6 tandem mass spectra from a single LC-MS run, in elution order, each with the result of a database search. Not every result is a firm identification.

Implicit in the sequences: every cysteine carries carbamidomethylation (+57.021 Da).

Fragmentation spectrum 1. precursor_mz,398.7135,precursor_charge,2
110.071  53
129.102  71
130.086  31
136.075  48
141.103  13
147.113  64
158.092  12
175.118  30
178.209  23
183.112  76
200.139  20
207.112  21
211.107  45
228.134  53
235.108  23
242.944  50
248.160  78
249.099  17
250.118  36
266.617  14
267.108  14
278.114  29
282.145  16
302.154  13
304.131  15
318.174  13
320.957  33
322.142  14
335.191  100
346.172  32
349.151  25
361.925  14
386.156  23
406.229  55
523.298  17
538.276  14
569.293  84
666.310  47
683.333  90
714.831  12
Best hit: SGFGISTK - 0.25 / KADFSTK - 0.10
Precursor neutral mass: 795.412 Da
Peaks accounted for under the best match: 335.191 [y3], 248.160 [y2], 129.102 [y1-18], 147.113 [y1], 130.086 [y1-17], 349.151 [b4], 318.174 [y6-17^2]

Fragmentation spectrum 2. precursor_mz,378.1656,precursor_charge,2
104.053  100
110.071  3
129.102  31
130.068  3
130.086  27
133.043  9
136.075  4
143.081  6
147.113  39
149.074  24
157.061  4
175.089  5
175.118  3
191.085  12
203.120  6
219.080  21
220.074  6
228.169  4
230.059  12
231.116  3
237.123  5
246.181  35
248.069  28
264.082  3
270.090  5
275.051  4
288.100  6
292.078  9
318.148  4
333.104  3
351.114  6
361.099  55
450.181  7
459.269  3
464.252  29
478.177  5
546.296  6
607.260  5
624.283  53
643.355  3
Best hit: no peptide assigned
Precursor neutral mass: 754.317 Da

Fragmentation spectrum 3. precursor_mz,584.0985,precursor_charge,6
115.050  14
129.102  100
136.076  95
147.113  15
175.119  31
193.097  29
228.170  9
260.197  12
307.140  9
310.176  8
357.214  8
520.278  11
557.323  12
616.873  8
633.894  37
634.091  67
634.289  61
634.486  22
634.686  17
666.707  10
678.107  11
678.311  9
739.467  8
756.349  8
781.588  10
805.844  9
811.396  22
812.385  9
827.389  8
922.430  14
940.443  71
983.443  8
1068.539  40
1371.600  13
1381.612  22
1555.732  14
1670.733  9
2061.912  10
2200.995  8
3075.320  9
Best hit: none found
Precursor neutral mass: 3498.547 Da

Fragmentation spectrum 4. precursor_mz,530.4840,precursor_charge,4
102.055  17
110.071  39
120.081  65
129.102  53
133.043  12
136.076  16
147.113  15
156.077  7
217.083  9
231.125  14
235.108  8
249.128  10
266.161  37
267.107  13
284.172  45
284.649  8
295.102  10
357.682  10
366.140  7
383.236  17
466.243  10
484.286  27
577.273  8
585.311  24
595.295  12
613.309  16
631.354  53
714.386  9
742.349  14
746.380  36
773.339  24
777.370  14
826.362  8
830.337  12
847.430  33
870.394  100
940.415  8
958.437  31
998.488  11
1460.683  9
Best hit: CCNHCYLIKPPEENER - 0.60
Precursor neutral mass: 2117.907 Da
Peaks accounted for: 870.394 [y7], 110.071 [imm(H)], 773.339 [y6], 102.055 [imm(E)], 136.076 [imm(Y)], 133.043 [a1], 998.488 [y8]

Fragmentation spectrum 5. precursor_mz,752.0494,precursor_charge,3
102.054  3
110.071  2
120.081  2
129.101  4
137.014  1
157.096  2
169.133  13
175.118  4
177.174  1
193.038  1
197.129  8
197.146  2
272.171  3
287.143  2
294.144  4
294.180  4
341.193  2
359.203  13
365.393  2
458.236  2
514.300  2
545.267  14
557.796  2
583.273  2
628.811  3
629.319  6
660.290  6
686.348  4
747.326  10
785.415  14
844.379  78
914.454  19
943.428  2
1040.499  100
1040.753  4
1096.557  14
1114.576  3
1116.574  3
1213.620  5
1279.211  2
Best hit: not identified
Precursor neutral mass: 2253.126 Da

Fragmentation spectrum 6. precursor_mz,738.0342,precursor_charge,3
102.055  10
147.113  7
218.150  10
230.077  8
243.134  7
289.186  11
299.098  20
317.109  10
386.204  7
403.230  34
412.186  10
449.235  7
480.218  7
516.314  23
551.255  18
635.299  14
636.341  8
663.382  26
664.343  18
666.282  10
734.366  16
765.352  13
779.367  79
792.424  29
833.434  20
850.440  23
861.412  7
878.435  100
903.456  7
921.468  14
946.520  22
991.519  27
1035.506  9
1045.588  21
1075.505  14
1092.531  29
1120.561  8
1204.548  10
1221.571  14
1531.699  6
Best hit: unknown
Precursor neutral mass: 2211.081 Da

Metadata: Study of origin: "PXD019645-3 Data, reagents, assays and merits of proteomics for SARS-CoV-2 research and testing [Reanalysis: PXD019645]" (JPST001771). Protein cleavage by trypsin. Tandem mass spectra were obtained on Orbitrap Fusion Lumos.